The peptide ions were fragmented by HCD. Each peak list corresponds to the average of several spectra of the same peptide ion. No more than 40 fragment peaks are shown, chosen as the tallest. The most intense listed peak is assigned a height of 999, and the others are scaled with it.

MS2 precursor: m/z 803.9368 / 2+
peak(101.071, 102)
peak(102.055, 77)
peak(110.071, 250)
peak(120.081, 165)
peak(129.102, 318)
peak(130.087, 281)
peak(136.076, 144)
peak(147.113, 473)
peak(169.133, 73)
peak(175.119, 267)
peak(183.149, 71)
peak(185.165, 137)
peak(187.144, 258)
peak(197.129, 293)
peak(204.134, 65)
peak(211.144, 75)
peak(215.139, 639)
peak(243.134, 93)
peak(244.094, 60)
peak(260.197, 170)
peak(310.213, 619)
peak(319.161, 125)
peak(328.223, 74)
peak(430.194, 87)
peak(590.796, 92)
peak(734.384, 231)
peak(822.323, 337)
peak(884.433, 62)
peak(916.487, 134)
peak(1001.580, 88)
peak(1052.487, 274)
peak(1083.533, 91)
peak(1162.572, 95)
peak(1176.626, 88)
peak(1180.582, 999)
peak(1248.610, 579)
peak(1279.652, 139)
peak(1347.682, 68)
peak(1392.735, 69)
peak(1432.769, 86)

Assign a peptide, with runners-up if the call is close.
LTIVPAQTSAEDVLK + a sodium ion in place of a proton (+21.982 Da) (site open)
Match confidence: very high
Close rivals: none in contention

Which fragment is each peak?
| m/z | ion |
|---|---|
| 101.07 | Q immonium |
| 102.06 | E immonium |
| 129.10 | y1-H2O |
| 130.09 | y1-NH3 |
| 147.11 | y1 |
| 187.14 | a2 |
| 197.13 | b2-H2O |
| 215.14 | b2 |
| 260.20 | y2 |
| 310.21 | b3-H2O |
| 328.22 | b3 |
| 590.80 | y11^2 |
| 884.43 | y8 |
| 1083.53 | y10 |
| 1162.57 | y11-H2O |
| 1180.58 | y11 |
| 1248.61 | b12 |
| 1279.65 | y12 |
| 1347.68 | b13 |
| 1392.74 | y13 |

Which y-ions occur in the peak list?
y1, y2, y8, y10, y11, y12 and y13.

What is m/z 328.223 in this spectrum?
The peak at m/z 328.223 comes from b3, that is, the first 3 residues (LTI), charge 1+.

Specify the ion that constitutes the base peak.
m/z 1180.582 is y11: the last 11 residues (PAQTSAEDVLK), charge 1+.